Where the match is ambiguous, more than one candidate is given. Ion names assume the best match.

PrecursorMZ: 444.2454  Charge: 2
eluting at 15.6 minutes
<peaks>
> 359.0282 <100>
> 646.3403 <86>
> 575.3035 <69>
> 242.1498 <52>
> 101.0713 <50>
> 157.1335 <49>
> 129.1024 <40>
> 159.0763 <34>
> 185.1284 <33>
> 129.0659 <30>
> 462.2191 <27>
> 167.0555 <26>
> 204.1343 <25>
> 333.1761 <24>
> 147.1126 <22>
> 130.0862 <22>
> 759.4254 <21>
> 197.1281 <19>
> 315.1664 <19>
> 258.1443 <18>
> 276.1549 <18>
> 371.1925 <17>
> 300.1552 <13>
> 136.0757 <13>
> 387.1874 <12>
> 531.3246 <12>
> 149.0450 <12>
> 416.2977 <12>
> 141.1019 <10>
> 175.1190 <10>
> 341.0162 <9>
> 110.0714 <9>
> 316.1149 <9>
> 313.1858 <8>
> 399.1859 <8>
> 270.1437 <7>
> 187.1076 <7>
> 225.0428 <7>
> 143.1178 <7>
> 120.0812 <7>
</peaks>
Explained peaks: 147.1126 [y1] | 333.1761 [y2] | 462.2191 [y3] | 575.3035 [y4] | 646.3403 [y5] | 759.4254 [y6] | 129.0659 [b2] | 242.1498 [b3] | 313.1858 [b4] | 129.1024 [y1-H2O] | 130.0862 [y1-NH3] | 315.1664 [y2-H2O] | 101.0713 [a2] | 157.1335 [internal AL-CO] | 185.1284 [internal AL] | 316.1149 [internal EE(cam)]
Possible peptides:
* GALALEE(cam)K | 40%
* GALALE(cam)EK | 35%
Neutral mass: 886.476 Da

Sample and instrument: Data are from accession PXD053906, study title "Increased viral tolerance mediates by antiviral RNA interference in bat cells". The biological material was derived from Pteropus alecto. Conditions of this sample: strain: PaKi (bat kidney cell line); material: cell lysate immunoprecipitate; treatment: Sindbis virus (SINV-GFP) infection; dose: MOI 0.5; time: 24 h post infection; extract: J2 anti-dsRNA antibody pull-down. Enzyme: trypsin. Acquired on Q Exactive HF with HCD.